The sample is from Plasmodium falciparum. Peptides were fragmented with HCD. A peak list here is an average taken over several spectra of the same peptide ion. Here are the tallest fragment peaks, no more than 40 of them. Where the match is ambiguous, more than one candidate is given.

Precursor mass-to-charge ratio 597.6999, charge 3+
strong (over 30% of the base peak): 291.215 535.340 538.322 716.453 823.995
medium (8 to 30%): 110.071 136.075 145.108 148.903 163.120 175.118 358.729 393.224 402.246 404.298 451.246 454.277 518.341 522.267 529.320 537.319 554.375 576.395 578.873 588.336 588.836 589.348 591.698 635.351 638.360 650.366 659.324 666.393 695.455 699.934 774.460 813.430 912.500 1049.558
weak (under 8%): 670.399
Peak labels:
  175.118 y1+
  393.224 y3+
  522.267 y4+
  635.351 y5+
  454.277 y6++
  538.322 y8++
  638.360 y10++
  774.460 y11++
  716.453 b4+
  358.729 b4++
  578.873 b7++
  699.934 b9++
  529.320 y8-H2O++
  591.698 p-H2O+++
  554.375 internal-PAK(itraq4)I
  145.108 tag ion
Peptide: (itraq4)-VK(itraq4)AEPAK(itraq4)IEAFR
Reliability: 0.99
Elemental formula: C74[13C]9H139N20[15N]3O20
Calculated mass: 1790.0780 Da
Bonds covered: 8 of 11